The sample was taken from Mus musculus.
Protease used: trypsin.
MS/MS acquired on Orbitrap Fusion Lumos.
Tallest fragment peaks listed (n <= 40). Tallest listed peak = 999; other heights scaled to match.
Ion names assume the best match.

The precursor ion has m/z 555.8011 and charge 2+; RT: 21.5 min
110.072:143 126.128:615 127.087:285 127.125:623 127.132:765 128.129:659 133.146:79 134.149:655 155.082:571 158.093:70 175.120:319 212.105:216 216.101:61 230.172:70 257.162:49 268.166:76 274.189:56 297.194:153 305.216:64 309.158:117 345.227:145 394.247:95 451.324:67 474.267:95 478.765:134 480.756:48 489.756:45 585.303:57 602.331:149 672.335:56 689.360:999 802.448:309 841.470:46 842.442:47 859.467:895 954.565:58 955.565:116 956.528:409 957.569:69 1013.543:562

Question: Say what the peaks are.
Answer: 175.120 [y1 +R], 274.189 [y2 +V], 345.227 [y3 +A], 474.267 [y4 +E], 602.331 [y5 +Q], 689.360 [y6 +S], 802.448 [y7 +L], 859.467 [y8 +G], 956.528 [y9 +P], 478.765 [y9^2], 1013.543 [y10 +G], 155.082 [b2 +PG], 309.158 [b4 +PG], 158.093 [y1-NH3], 257.162 [y2-NH3], 585.303 [y5-NH3], 672.335 [y6-NH3], 842.442 [y8-NH3], 127.087 [a2], 212.105 [internal GPG], 216.101 [internal SQ], 268.166 [internal PGL]

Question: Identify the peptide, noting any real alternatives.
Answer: PGPGLSQEAVR [confident, 99%]

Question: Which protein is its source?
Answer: Coiled-coil and C2 domain-containing protein 1A (Cc2d1a, Q8K1A6), residues 557 to 567.